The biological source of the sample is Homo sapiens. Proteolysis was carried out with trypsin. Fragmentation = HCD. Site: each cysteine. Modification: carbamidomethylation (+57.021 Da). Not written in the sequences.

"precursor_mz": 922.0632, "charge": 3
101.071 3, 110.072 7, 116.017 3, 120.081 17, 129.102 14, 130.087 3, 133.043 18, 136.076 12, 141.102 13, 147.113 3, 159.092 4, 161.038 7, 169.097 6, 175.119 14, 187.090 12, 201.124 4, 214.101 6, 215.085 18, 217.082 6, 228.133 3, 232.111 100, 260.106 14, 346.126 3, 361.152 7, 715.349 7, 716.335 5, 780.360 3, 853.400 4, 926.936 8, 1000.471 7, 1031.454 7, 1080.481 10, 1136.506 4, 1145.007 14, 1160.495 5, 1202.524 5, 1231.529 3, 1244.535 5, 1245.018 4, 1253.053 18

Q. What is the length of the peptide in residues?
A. 21 residues.

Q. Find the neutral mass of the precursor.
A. The m/z less the proton mass (1.00728), all multiplied by 3, is 2763.168 Da.

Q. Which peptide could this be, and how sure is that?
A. CVTDECFFFERLESNNYNTYR
Estimated confidence: high

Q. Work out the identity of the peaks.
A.
232.111  a2
1253.053  y19²⁺
133.043  a1
120.081  Imm-F
260.106  b2
1145.007  y17²⁺
175.119  y1
136.076  Imm-Y
1080.481  y16²⁺
926.936  y14²⁺
715.349  y11²⁺
1000.471  y15²⁺
1031.454  y8
361.152  b3
217.082  int. TD
1244.535  y19-NH3²⁺
1202.524  y18²⁺
716.335  y5
1160.495  y9
201.124  int. VT
853.400  y13²⁺
346.126  int. TDE

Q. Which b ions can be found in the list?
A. b2 and b3.

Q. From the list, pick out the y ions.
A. y1, y5, y8, y9, y11, y13, y14, y15, y16, y17, y18 and y19.

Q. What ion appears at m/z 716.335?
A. The identity of the m/z 716.335 peak is y5: the last 5 residues (YNTYR), charge 1+.